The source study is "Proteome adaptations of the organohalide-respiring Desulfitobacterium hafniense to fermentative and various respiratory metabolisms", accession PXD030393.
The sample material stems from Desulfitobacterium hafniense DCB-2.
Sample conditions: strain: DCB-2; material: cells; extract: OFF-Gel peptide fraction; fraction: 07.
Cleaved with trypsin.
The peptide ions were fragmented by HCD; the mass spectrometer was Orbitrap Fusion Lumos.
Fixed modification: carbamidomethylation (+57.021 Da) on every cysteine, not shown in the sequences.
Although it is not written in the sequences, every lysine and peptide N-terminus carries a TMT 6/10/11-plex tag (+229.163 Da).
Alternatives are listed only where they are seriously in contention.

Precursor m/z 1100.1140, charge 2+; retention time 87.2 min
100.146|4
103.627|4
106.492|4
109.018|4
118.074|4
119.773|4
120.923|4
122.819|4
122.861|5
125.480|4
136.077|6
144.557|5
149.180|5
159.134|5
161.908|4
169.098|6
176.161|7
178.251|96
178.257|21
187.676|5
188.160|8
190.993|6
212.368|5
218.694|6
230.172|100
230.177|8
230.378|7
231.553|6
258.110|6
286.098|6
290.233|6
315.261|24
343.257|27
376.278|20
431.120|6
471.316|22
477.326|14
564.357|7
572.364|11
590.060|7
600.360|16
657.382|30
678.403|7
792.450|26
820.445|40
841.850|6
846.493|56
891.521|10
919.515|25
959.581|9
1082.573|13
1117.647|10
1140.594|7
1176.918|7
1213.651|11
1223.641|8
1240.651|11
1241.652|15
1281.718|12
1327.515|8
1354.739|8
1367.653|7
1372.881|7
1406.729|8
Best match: IQEGYVYGTLPANSTK [0.99]
Modified residues: only the fixed ones
Molecular formula: C94[13C]8H161N21[15N]2O30
Theoretical neutral mass: 2198.1989 Da
Matched intensity: 60%
Bond coverage: 13 of 15
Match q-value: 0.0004
Protein: Peptidase T (pepT, B8G1J0)
Location: 52-67
Organism: Desulfitobacterium hafniense
Precursor neutral mass: 2198.213 Da
Labelled peaks:
376.278,y1
477.326,y2
564.357,y3
678.403,y4
846.493,y6
959.581,y7
1117.647,y9
343.257,b1
471.316,b2
600.360,b3
657.382,b4
820.445,b5
919.515,b6
1082.573,b7
1240.651,b9
315.261,a1
572.364,a3
792.450,a5
891.521,a6
169.098,int. PA
258.110,int. QE
136.077,immonium Y
230.172,tag ion
1241.652,b9 isotope